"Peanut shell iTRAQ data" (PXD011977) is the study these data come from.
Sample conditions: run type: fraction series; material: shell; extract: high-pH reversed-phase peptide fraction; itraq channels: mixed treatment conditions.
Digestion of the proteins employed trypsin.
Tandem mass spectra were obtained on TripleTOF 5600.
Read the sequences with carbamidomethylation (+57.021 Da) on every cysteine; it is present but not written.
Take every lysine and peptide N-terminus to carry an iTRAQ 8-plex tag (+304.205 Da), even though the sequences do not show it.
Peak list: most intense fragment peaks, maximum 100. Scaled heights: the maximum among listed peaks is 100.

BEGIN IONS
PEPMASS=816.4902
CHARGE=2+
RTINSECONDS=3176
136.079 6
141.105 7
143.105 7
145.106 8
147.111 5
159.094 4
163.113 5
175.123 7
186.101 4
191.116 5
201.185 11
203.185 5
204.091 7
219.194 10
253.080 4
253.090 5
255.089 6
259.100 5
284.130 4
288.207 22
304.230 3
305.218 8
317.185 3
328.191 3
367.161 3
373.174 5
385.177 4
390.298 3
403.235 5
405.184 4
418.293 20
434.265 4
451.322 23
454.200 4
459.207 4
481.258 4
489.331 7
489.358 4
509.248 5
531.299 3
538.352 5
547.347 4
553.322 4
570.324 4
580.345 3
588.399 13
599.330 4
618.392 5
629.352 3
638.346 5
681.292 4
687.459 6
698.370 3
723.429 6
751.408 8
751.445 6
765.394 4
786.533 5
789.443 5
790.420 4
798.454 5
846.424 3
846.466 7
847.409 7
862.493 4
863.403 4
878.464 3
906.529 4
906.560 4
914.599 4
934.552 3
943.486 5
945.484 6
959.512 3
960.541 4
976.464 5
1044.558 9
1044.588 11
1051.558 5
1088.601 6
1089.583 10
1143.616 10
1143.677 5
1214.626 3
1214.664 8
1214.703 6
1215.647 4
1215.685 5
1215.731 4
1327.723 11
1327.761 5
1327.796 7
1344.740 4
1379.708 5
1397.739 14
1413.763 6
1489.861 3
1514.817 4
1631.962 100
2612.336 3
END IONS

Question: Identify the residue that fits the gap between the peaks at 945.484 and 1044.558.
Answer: A difference of 99.074 is observed; it matches valine (V), residue mass 99.068.

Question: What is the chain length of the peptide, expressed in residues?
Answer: 13 residues.

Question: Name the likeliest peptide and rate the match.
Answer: IAVVVGAVTDDIR (99%)

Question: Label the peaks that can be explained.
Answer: y2 at 288.207; y3 at 403.235; y8 at 846.424; y9 at 945.484; y10 at 1044.558; y11 at 1143.616; y12 at 1214.664; b1 at 418.293; b2 at 489.331; b3 at 588.399; b4 at 687.459; b5 at 786.533; b7 at 914.599; b11 at 1344.740; y12-NH3^2+ at 599.330; a1 at 390.298

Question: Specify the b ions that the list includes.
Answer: b1, b2, b3, b4, b5, b7 and b11.